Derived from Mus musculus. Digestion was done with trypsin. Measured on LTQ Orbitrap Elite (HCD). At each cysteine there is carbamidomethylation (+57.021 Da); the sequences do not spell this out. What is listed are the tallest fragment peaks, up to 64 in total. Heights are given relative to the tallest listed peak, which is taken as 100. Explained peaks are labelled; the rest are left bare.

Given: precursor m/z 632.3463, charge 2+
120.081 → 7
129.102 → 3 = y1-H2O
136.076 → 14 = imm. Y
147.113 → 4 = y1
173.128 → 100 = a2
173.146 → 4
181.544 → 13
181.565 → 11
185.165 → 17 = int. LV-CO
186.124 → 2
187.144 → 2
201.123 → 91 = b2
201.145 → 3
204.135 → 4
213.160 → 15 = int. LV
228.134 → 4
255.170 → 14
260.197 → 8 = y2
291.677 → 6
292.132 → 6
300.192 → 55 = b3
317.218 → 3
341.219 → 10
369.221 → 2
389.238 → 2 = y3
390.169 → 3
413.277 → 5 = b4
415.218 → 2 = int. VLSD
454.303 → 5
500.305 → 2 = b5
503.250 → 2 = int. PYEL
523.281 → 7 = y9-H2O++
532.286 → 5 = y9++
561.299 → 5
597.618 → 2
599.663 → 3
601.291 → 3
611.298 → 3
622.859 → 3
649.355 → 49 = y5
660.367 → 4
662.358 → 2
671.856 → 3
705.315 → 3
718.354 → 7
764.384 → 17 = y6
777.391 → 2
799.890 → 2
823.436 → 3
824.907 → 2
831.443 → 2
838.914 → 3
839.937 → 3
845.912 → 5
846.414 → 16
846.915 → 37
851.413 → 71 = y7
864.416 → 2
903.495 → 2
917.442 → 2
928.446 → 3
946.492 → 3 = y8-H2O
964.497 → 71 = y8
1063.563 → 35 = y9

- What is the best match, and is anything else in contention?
  1) SLVLSDPYELK, probability 99%

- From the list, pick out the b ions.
  b2, b3, b4 and b5.

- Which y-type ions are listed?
  y1, y2, y3, y5, y6, y7, y8 and y9.

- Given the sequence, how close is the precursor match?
  The error is +1.8 ppm relative to the theoretical m/z of 632.3452.